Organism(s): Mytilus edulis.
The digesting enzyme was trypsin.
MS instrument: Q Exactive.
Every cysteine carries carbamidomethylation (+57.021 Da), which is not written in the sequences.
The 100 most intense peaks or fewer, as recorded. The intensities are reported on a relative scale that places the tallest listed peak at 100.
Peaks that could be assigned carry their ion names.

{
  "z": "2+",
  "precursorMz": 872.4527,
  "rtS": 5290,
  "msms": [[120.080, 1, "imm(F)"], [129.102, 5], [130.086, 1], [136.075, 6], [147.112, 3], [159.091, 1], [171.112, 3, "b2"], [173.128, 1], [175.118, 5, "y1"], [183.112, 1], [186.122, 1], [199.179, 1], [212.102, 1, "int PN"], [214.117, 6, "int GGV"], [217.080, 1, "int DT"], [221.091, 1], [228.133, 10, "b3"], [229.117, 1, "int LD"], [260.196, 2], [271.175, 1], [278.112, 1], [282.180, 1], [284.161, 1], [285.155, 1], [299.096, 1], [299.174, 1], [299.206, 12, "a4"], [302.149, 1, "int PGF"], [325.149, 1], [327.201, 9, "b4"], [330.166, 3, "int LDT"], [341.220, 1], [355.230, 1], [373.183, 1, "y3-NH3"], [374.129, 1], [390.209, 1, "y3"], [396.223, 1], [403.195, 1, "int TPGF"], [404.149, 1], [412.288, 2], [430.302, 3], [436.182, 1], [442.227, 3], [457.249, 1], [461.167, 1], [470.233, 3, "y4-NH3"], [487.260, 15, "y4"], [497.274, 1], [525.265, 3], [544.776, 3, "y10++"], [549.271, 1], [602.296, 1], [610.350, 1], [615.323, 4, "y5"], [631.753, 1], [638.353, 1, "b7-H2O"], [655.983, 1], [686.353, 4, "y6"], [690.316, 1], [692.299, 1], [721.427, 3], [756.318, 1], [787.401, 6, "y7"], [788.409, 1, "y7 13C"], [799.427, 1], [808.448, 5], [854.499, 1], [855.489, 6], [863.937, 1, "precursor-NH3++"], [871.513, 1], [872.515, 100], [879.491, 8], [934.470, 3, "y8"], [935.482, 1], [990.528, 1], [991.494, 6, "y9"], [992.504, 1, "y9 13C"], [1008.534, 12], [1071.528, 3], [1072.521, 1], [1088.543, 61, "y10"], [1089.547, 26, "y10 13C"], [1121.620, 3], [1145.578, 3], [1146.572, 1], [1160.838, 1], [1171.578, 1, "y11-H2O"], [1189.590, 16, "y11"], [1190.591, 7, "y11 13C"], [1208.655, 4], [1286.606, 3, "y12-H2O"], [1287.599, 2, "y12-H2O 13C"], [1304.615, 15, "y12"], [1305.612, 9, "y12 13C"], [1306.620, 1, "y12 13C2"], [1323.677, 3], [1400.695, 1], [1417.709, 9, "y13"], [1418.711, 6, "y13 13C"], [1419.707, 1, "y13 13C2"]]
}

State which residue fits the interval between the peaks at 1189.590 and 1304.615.
Gap: 115.025 | Match: aspartate (D) | Residue mass: 115.027

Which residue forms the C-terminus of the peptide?
It is arginine (R).

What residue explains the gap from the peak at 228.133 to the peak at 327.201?
The gap equals 99.068 and corresponds to valine (V), which has a residue mass of 99.068.

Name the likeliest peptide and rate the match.
IGGVLDTPGFTAQPNTR
Posterior probability: 99%
Alternative assignments: -

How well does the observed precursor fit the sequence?
Expected m/z 872.4549; deviation -2.5 ppm.

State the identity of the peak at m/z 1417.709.
m/z: 1417.709 | Ion: y13 | Description: the last 13 residues (LDTPGFTAQPNTR), charge 1+